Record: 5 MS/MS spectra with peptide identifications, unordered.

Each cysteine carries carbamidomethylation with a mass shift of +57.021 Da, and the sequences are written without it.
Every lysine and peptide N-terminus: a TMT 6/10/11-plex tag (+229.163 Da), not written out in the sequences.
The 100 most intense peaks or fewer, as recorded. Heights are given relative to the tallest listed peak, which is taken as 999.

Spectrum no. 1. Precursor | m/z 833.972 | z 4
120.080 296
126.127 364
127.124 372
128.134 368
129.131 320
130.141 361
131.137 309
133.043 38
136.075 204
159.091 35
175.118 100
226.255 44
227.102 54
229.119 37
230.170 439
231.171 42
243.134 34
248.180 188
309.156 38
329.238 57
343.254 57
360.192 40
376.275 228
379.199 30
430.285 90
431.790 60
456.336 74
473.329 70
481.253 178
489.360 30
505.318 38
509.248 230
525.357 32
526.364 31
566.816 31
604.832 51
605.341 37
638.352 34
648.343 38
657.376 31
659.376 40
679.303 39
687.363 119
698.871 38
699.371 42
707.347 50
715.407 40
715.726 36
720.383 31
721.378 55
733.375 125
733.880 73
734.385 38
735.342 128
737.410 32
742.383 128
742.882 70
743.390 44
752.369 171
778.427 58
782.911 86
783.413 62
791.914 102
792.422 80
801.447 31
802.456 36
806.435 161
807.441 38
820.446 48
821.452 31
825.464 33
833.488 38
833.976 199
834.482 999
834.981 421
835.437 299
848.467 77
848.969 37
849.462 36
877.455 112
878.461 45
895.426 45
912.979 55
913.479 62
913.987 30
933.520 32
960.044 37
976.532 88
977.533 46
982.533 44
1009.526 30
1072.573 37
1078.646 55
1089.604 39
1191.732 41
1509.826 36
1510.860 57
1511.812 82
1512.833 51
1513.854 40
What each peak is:
reporter ion: 126.13
reporter ion: 127.12
reporter ion: 128.13
reporter ion: 129.13
reporter ion: 130.14
reporter ion: 131.14
immonium Y: 136.08
whole tag: 230.17
whole tag+i: 231.17
y1: 376.28
y2: 473.33
b5: 657.38
y14(3+): 715.73
b6: 820.45
b6+i: 821.45
prec(4+): 833.98
a7: 849.46
b7: 877.46
b7+i: 878.46
b8: 976.53
b8+i: 977.53
b9: 1089.60
ID: AVAEGYGVIVLNPNENYIEVEKPK
Match confidence: 0.90
Bond coverage: 8 of 23

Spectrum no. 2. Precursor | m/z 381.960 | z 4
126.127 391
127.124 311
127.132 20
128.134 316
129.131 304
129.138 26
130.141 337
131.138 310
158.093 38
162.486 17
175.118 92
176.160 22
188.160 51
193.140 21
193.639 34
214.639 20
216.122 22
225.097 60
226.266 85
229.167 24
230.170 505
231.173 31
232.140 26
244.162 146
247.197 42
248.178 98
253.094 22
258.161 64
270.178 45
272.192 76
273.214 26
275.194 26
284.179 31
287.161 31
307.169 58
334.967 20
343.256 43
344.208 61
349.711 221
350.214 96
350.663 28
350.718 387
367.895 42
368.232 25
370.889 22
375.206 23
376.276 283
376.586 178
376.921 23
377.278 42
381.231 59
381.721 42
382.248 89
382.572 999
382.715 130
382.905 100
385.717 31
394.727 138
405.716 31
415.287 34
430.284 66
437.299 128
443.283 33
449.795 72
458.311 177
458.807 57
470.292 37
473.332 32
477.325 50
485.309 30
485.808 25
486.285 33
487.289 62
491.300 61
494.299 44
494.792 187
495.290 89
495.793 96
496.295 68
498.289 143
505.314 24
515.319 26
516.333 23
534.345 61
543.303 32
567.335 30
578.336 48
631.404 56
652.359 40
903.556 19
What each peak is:
reporter ion: 126.13
reporter ion: 127.12
reporter ion: 127.13
reporter ion: 128.13
reporter ion: 129.13
reporter ion: 129.14
reporter ion: 130.14
reporter ion: 131.14
whole tag: 230.17
whole tag+i: 231.17
b3(2+): 284.18
b1: 343.26
y1: 376.28
y1+i: 377.28
b5(2+): 405.72
b2: 430.28
y2: 491.30
b3: 567.34
y3: 578.34
ID: ISHQDHSDK
Match confidence: 0.90
Bond coverage: 7 of 8

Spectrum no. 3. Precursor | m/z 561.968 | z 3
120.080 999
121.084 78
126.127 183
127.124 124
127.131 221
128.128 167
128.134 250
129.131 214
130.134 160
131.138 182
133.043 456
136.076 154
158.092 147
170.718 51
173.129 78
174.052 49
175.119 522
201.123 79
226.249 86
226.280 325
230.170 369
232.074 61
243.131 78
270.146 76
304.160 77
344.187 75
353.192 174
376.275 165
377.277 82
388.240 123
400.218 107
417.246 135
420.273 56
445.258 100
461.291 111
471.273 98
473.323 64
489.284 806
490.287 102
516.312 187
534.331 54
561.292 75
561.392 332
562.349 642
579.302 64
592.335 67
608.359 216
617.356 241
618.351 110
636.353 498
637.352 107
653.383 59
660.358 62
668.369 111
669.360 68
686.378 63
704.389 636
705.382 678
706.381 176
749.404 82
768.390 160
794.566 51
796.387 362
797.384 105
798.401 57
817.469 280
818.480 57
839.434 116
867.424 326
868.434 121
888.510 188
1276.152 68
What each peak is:
immonium F: 120.08
immonium F+i: 121.08
reporter ion: 126.13
reporter ion: 127.12
reporter ion: 127.13
reporter ion: 128.13
reporter ion: 128.13
reporter ion: 129.13
reporter ion: 130.13
reporter ion: 131.14
immonium C(cam): 133.04
y1-NH3: 158.09
LS-CO internal: 173.13
y1: 175.12
LS internal: 201.12
whole tag: 230.17
CA internal: 232.07
LE internal: 243.13
y2: 304.16
y6-NH3(2+): 344.19
b2: 388.24
y3-NH3: 400.22
y3: 417.25
a3: 461.29
b3-H2O: 471.27
b3: 489.28
b3+i: 490.29
y4: 516.31
a4: 608.36
y5: 617.36
b4-H2O: 618.35
b4: 636.35
b4+i: 637.35
y6-H2O: 686.38
y6: 704.39
a5: 768.39
b5: 796.39
b5+i: 797.38
y7: 817.47
y7+i: 818.48
b6: 867.42
b6+i: 868.43
y8: 888.51
ID: TGTFCALSTVLER
Match confidence: 0.99
Bond coverage: 11 of 12

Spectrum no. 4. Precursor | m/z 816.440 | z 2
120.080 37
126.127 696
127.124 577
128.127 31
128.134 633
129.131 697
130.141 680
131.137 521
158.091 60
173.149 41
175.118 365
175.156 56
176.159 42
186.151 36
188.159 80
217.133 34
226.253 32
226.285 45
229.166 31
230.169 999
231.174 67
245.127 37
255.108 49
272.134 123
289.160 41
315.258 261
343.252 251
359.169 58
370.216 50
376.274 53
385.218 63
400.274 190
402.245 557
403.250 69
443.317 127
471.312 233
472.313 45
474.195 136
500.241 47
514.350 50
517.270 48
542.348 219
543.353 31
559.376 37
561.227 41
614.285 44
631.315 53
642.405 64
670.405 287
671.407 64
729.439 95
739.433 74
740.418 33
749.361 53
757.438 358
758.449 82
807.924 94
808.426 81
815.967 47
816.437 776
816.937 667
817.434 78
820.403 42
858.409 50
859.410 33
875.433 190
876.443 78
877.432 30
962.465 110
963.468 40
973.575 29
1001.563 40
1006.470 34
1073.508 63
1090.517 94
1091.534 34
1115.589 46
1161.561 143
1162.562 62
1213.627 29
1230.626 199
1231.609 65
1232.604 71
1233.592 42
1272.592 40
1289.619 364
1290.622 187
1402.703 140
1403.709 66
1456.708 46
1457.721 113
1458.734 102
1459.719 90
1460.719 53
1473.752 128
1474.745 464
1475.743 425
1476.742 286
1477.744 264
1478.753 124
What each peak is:
immonium F: 120.08
reporter ion: 126.13
reporter ion: 127.12
reporter ion: 128.13
reporter ion: 128.13
reporter ion: 129.13
reporter ion: 130.14
reporter ion: 131.14
y1-NH3: 158.09
y1: 175.12
PF-CO internal: 217.13
whole tag: 230.17
whole tag+i: 231.17
PF internal: 245.13
y2-NH3: 272.13
y2: 289.16
a1: 315.26
b1: 343.25
PFN internal: 359.17
y3-NH3: 385.22
b2: 400.27
y3: 402.25
y3+i: 403.25
a3: 443.32
b3: 471.31
b3+i: 472.31
PFND internal: 474.20
y4-NH3: 500.24
a4: 514.35
y4: 517.27
b4: 542.35
b4+i: 543.35
y5-NH3: 614.29
y5: 631.32
b5: 670.41
b5+i: 671.41
a6: 729.44
b6-H2O: 739.43
b6-NH3: 740.42
b6: 757.44
prec-NH3(2+): 807.92
prec-NH3(2+)+i: 808.43
prec(2+): 816.44
prec(2+)+i: 816.94
prec(2+)+2i: 817.43
y7-NH3: 858.41
y7-NH3+i: 859.41
y7: 875.43
y7+i: 876.44
y8: 962.47
y8+i: 963.47
b8: 1001.56
y9: 1090.52
y10: 1161.56
y10+i: 1162.56
b10: 1230.63
y11: 1232.60
y12-NH3: 1272.59
y12: 1289.62
y12+i: 1290.62
ID: LGAAQSPFNDLNR
Match confidence: 0.99
Bond coverage: 11 of 12

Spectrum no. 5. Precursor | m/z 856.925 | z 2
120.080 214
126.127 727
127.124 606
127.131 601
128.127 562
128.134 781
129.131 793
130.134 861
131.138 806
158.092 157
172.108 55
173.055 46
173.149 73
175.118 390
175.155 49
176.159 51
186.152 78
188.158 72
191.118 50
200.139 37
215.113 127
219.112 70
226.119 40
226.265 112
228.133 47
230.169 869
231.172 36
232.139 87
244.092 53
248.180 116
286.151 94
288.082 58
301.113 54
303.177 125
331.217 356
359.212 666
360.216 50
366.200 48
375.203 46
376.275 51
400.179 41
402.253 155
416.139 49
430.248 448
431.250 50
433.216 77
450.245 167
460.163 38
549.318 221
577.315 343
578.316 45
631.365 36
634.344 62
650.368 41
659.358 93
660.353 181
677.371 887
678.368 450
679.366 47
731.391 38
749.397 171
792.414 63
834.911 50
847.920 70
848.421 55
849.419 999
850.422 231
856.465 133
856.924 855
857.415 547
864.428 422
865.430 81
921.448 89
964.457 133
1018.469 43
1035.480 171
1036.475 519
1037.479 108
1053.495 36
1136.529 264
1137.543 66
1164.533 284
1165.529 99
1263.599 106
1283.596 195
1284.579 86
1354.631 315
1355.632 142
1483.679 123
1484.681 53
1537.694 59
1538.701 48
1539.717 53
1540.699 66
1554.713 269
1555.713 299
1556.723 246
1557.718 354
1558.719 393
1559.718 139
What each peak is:
immonium F: 120.08
reporter ion: 126.13
reporter ion: 127.12
reporter ion: 127.13
reporter ion: 128.13
reporter ion: 128.13
reporter ion: 129.13
reporter ion: 130.13
reporter ion: 131.14
y1-NH3: 158.09
DG internal: 173.06
y1: 175.12
AF-CO internal: 191.12
QV-CO internal: 200.14
y2-NH3: 215.11
AF internal: 219.11
QV internal: 228.13
whole tag: 230.17
whole tag+i: 231.17
y2: 232.14
DQ internal: 244.09
y3-NH3: 286.15
DGD internal: 288.08
GDQ internal: 301.11
y3: 303.18
a1: 331.22
b1: 359.21
b1+i: 360.22
QVF internal: 375.20
GDQV internal: 400.18
a2: 402.25
DGDQ internal: 416.14
b2: 430.25
b2+i: 431.25
y4-NH3: 433.22
y4: 450.25
y5: 549.32
b3: 577.32
b3+i: 578.32
b4-H2O: 660.35
y6: 677.37
y6+i: 678.37
y6+2i: 679.37
b5-H2O: 731.39
b5: 749.40
prec-H2O(2+): 847.92
prec-H2O(2+)+i: 848.42
y8: 849.42
y8+i: 850.42
prec(2+): 856.92
b6: 864.43
b6+i: 865.43
b7: 921.45
b8-H2O: 1018.47
y10: 1035.48
b8: 1036.48
b8+i: 1037.48
y11: 1136.53
y11+i: 1137.54
b9: 1164.53
b9+i: 1165.53
b10: 1263.60
y12: 1283.60
y13: 1354.63
y13+i: 1355.63
ID: EAFTADGDQVFAGR
Match confidence: 0.99
Bond coverage: 13 of 13

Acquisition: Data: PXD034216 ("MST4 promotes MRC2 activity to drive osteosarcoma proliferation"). The origin of the sample is Homo sapiens. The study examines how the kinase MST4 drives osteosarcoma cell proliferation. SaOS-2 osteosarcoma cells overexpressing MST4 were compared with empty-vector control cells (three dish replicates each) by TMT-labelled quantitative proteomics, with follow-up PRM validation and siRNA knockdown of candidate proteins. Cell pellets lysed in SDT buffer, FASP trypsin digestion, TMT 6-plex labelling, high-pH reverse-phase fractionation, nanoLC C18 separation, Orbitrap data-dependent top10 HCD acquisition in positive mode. Experimental condition: strain: SaOS-2; material: osteosarcoma cells; tmt mix: MST4 overexpression and empty vector control, three replicates each. Cleavage enzyme: trypsin. Fragmentation: HCD; instrument: Orbitrap Fusion.